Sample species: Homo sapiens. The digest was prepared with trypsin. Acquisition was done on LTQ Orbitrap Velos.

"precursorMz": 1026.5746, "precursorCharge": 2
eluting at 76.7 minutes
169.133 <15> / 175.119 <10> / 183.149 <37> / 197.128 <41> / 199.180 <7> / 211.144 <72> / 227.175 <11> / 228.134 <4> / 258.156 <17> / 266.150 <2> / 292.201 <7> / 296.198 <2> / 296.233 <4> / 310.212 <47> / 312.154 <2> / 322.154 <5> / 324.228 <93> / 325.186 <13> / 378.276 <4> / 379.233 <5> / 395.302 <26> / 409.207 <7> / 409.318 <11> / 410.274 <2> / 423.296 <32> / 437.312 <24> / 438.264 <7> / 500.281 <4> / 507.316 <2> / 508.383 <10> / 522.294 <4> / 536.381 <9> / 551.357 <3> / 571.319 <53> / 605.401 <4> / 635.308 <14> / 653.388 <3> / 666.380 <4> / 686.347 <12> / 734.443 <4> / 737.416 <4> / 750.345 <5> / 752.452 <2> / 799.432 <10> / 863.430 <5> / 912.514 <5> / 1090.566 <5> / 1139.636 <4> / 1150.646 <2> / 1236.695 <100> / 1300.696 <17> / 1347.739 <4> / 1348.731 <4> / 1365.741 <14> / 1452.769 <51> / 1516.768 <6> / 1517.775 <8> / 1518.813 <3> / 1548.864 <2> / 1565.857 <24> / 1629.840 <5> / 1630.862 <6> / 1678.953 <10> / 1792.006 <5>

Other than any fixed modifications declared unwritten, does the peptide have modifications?
Yes: oxidation on M17.

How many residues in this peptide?
It has 18 residues.

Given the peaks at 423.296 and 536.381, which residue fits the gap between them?
Subtraction gives 113.085, which matches the residue mass of leucine or isoleucine (L/I) (113.084).

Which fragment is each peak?
y1 +R: 175.119
y2 +M(+15.99): 322.154
y6: 750.345
y7 +I: 863.430
y9 +NI: 1090.566
y11 +PI: 1300.696
y13 +SE: 1516.768
y14 +L: 1629.840
b2 +VP: 197.128
b3 +L: 310.212
b4 +L: 423.296
b5 +L: 536.381
b7 +SE: 752.452
y2-CH4SO: 258.156
y4-CH4SO: 500.281
y5-CH4SO: 571.319
y6-CH4SO: 686.347
y7-CH4SO: 799.432
y8-CH4SO: 912.514
y10-CH4SO: 1139.636
y11-CH4SO: 1236.695
y12-CH4SO: 1365.741
y13-CH4SO: 1452.769
y14-CH4SO: 1565.857
b3-H2O: 292.201
b6-H2O: 605.401
b7-H2O: 734.443
a2: 169.133
a4: 395.302
a5: 508.383
internal-PLL: 324.228
internal-PIN: 325.186
internal-PLLL: 437.312
internal-PINII: 551.357
internal-PLLLSE: 653.388
internal-PINIID: 666.380
y13 isotope: 1517.775

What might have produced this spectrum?
VPLLLSEPINIIDALEM(+15.99)R
Confidence: high, 99%
Runners-up: none close

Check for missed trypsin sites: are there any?
No missed sites.